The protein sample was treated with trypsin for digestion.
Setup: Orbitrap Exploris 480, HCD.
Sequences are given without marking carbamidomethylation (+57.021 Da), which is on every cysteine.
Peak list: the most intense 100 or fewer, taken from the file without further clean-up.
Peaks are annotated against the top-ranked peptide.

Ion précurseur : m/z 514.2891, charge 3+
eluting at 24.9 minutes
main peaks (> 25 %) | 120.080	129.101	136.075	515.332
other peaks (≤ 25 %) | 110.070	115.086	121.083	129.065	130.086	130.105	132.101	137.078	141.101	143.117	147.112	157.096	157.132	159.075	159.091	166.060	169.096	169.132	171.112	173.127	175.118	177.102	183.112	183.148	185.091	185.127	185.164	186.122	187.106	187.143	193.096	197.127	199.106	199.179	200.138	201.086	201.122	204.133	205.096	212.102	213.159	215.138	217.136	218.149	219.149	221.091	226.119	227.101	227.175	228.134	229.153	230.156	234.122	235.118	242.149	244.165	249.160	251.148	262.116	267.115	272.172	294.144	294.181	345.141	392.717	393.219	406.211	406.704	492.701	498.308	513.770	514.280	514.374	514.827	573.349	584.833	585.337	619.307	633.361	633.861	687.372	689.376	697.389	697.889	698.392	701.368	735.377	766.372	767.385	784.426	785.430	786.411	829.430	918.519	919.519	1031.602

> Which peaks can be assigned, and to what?
147.112,y1 +K
218.149,y2 +A
689.376,y7
918.519,y9 +TK
1031.602,y10 +I
584.833,y11++ +H
633.361,y12++ +P
697.389,y14++ +GA
205.096,b2 +FG
129.101,y1-H2O
130.086,y1-NH3
200.138,y2-H2O
201.122,y2-NH3
177.102,a2
514.280,precursor+++
226.119,int. GAP
110.070,imm(H)
120.080,imm(F)
121.083,imm(F) isotope
130.105,y1-H2O isotope
585.337,y11++ isotope
633.861,y12++ isotope
697.889,y14++ isotope
698.392,y14++ 2nd isotope
919.519,y9 isotope

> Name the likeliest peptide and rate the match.
FGAPHITKDGVTVAK
Assignment confidence: 0.99
Next best: none close

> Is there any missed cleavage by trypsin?
1; cleavage was missed after K8.